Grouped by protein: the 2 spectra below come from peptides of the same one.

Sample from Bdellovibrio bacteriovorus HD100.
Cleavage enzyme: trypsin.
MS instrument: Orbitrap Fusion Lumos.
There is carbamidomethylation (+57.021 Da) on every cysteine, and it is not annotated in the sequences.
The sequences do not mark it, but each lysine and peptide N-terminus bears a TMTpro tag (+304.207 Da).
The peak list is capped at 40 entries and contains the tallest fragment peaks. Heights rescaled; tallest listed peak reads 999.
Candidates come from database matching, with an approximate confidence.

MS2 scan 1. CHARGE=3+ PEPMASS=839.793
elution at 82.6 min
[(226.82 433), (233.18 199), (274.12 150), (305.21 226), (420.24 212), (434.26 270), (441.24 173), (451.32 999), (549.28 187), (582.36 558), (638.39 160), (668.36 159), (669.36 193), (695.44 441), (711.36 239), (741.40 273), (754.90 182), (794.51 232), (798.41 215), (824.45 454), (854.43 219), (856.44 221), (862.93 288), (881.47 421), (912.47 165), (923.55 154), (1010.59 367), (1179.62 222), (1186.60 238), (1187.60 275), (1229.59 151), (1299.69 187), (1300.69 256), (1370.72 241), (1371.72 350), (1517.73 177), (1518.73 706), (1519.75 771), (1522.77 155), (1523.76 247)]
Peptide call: EYGGLGFSALAHSEVIMK
Confidence: secure
Peak identities:
305.21,intact tag
434.26,b1
451.32,y1
582.36,y2
695.44,y3
711.36,b4
794.51,y4
824.45,b5
881.47,b6
923.55,y5
1010.59,y6
1186.60,b9
1187.60,b9+i
1299.69,b10
1300.69,b10+i
1370.72,b11
1371.72,b11+i

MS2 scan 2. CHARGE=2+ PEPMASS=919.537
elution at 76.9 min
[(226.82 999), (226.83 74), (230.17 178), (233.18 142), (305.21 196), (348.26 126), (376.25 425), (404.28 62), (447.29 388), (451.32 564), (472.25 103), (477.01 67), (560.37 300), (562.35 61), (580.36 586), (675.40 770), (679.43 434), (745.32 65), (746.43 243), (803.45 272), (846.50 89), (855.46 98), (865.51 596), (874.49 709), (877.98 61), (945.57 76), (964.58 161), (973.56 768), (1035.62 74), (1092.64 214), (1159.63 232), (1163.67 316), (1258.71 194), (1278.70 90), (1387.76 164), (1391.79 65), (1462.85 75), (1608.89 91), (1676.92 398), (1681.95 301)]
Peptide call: AALDAGAVWVEK
Confidence: secure
Peak identities:
305.21,intact tag
348.26,a1
376.25,b1
447.29,b2
451.32,y1
560.37,b3
562.35,y2-18
580.36,y2
675.40,b4
679.43,y3
746.43,b5
803.45,b6
846.50,a7
865.51,y4
874.49,b7
945.57,a8
964.58,y5
973.56,b8
1035.62,y6
1092.64,y7
1159.63,b9
1163.67,y8
1258.71,b10
1278.70,y9
1387.76,b11
1391.79,y10

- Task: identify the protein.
  Acyl-coenzyme A dehydrogenase (Bd2174, Q6ML47).

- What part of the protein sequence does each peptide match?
  AALDAGAVWVEK (101-112), EYGGLGFSALAHSEVIMK (183-200).

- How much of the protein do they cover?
  The sequence coverage is 30 of 816 residues, equal to 4%.